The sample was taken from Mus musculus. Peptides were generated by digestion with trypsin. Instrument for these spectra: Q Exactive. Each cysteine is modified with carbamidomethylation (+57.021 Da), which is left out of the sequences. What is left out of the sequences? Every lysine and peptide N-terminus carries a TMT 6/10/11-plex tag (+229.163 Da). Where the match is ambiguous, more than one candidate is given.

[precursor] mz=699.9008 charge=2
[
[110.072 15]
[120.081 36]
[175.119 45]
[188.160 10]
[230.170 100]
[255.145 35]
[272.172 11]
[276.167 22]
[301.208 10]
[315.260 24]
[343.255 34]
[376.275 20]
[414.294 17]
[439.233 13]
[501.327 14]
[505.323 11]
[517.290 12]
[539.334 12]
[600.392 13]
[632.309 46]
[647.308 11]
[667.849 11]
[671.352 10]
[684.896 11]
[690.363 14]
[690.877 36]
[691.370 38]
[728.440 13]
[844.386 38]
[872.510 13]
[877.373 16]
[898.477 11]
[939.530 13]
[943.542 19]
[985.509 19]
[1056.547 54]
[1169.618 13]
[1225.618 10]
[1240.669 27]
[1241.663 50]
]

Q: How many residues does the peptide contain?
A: Number of residues: 12.

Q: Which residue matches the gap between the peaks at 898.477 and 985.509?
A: The gap equals 87.032 and corresponds to serine (S), which has a residue mass of 87.032.

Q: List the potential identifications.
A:
1) IASVQGSAPSPR - 99%

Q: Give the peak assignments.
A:
230.170: tag ion
1056.547: y11
175.119: y1
255.145: y2-NH3
343.255: b1
315.260: a1
943.542: b8
985.509: y10
414.294: b2
501.327: b3
872.510: b7
439.233: y4-NH3
600.392: b4
272.172: y2
898.477: y9
671.352: y7

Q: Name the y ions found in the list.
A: y1, y2, y7, y9, y10 and y11.

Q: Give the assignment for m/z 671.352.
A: m/z: 671.352 | Ion: y7 | Description: the last 7 residues (GSAPSPR), charge 1+